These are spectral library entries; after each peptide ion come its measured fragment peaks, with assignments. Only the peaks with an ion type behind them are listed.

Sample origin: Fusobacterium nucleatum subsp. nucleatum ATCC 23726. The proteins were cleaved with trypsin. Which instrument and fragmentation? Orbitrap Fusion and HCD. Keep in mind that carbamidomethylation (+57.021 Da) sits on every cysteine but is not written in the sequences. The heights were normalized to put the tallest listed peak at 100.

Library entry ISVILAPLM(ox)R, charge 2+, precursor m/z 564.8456
<peaks>
173.129 [17%] "a2",
175.119 [16%] "y1",
183.113 [18%] "b2-H2O",
201.124 [31%] "b2",
282.182 [73%] "b3-H2O",
298.213 [4%] "internal-ILA",
300.193 [33%] "b3",
326.245 [3%] "internal-VIL",
385.282 [9%] "a4",
395.266 [10%] "b4-H2O",
413.277 [10%] "b4",
468.294 [53%] "y4-CH4SO",
515.266 [6%] "y4-NH3",
532.292 [39%] "y4",
539.331 [74%] "y5-CH4SO",
603.330 [48%] "y5",
652.416 [100%] "y6-CH4SO",
716.414 [58%] "y6",
765.500 [59%] "y7-CH4SO",
829.498 [24%] "y7",
864.568 [18%] "y8-CH4SO",
928.564 [6%] "y8",
951.599 [20%] "y9-CH4SO",
1015.597 [8%] "y9"
</peaks>
How sure: 99%

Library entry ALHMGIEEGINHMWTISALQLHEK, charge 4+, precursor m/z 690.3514
<peaks>
157.134 [16%] "a2",
159.092 [27%] "imm(W)",
242.150 [10%] "internal-LQ",
251.151 [19%] "internal-LH",
252.109 [10%] "internal-NH",
258.145 [20%] "y2-H2O",
267.109 [29%] "internal-HE",
269.107 [22%] "internal-HM",
276.156 [21%] "y2",
304.177 [27%] "b3-H2O",
322.188 [100%] "b3",
379.209 [11%] "internal-QLH",
384.225 [8%] "y6^2",
395.204 [12%] "y3-H2O",
413.215 [75%] "y3",
439.212 [9%] "internal-LHMG",
453.229 [22%] "b4",
510.250 [23%] "b5",
526.300 [43%] "y4",
623.334 [27%] "b6",
636.348 [17%] "y5-H2O",
637.333 [29%] "y5-NH3",
651.819 [33%] "b12^2",
654.360 [46%] "y5",
717.339 [23%] "b13^2",
752.378 [18%] "b7",
767.444 [50%] "y6",
810.379 [16%] "b14^2",
838.481 [30%] "y7",
851.897 [34%] "b15-H2O^2",
860.903 [29%] "b15^2",
881.422 [11%] "b8",
925.513 [85%] "y8",
938.443 [21%] "b9",
951.956 [19%] "b17-H2O^2",
1038.599 [11%] "y9",
1051.531 [10%] "b10",
1139.646 [8%] "y10",
1165.570 [27%] "b11",
1325.726 [12%] "y11"
</peaks>
How sure: 99%

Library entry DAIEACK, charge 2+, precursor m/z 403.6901
<peaks>
88.039 [3%] "a1",
101.107 [2%] "imm(K)",
102.055 [4%] "imm(E)",
129.102 [100%] "y1-H2O",
130.086 [24%] "y1-NH3",
133.043 [4%] "imm(C(cam))",
147.113 [28%] "y1",
159.076 [11%] "a2",
187.071 [3%] "b2",
307.144 [8%] "y2",
314.171 [15%] "internal-AIE",
378.181 [6%] "y3",
489.214 [5%] "y4-H2O",
507.224 [4%] "y4"
</peaks>
How sure: 98%